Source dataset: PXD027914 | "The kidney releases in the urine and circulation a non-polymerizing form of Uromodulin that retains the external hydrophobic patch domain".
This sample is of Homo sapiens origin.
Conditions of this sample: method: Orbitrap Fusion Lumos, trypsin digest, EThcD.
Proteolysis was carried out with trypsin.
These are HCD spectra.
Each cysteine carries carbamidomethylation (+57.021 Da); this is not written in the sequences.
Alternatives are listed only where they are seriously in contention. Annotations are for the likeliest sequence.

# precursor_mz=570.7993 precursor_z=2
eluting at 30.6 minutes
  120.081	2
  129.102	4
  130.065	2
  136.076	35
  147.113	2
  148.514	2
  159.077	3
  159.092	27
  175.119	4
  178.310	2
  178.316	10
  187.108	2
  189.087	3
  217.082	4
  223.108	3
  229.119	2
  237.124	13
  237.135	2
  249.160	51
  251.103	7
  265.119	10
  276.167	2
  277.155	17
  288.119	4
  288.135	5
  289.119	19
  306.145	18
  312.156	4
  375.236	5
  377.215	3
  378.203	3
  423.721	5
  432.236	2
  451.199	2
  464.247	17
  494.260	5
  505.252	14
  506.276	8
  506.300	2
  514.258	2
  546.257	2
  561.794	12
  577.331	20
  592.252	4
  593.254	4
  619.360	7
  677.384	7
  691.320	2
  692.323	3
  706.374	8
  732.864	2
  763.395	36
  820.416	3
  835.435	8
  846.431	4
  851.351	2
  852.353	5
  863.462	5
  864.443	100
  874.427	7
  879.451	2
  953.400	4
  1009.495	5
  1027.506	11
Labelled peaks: [(175.119, "y1 +R"), (276.167, "y2 +T"), (377.215, "y3 +T"), (464.247, "y4 +S"), (577.331, "y5 +I"), (706.374, "y6 +E"), (763.395, "y7 +G"), (864.443, "y8 +T"), (1027.506, "y9 +Y"), (514.258, "y9²⁺"), (277.155, "b2 +LY"), (378.203, "b3 +T"), (846.431, "y8-H2O"), (423.721, "y8-H2O²⁺"), (1009.495, "y9-H2O"), (505.252, "y9-H2O²⁺"), (546.257, "b5-H2O"), (249.160, "a2"), (561.794, "precursor-H2O²⁺"), (159.077, "int. TG"), (189.087, "int. ST"), (237.124, "int. YT-CO"), (265.119, "int. YT"), (288.119, "int. TGE"), (136.076, "Imm-Y")]
Leading candidate: LYTGEISTTR - near certain, 99%
Mods: none; Elemental formula: C49H81N13O18; Monoisotopic mass: 1139.5823 Da; Precursor mass error: +1.6 ppm; Explained intensity: 65%; Backbone bonds with an ion: 9 of 9; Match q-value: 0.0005; Cleavage: one end was not made by the enzyme